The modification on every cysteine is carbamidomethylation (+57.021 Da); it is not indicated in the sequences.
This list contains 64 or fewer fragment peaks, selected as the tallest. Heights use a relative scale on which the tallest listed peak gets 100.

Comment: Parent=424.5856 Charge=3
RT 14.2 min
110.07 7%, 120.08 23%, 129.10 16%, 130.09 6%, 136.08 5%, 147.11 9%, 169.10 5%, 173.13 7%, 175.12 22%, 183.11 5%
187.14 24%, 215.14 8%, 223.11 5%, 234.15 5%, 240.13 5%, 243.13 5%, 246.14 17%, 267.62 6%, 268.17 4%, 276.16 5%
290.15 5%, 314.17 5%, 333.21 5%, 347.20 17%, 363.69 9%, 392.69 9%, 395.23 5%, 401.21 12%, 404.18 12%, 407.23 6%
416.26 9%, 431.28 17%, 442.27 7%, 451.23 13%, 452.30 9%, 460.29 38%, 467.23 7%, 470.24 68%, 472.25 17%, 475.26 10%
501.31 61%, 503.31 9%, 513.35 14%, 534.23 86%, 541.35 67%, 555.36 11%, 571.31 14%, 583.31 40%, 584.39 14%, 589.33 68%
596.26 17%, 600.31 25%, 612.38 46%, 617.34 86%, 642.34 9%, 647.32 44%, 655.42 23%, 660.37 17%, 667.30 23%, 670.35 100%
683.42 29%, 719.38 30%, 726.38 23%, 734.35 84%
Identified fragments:
  175.12 y1 +R
  347.20 y3 +TA
  460.29 y4 +I
  589.33 y5 +E
  660.37 y6 +A
  541.35 b5
  612.38 b6 +A
  683.42 b7 +A
  120.08 b2-NH3++
  452.30 b4-H2O
  333.21 b7-H2O++
  513.35 a5
  584.39 a6
  655.42 a7
  314.17 int AEI
Ranked matches:
  RVLTAAAEITAR (firm)
Elemental formula: C54H98N18O17
Calculated mass: 1270.7357 Da
Mass error: -0.6 ppm
Share of listed intensity explained: 28%
Bond coverage: 6 of 11
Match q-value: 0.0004
From protein: Phosphate acetyltransferase (PPAR00522_LOCUS16379, A0A7S0VCB8)
Stretches of unproven order: R1-A5, T10-A11

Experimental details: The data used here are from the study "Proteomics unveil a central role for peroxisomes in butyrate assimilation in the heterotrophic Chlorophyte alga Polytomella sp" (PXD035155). Sampled organism(s): Polytomella sp. SAG 198.80. Peptides were generated by digestion with trypsin. Note that the instrument was Q Exactive HF.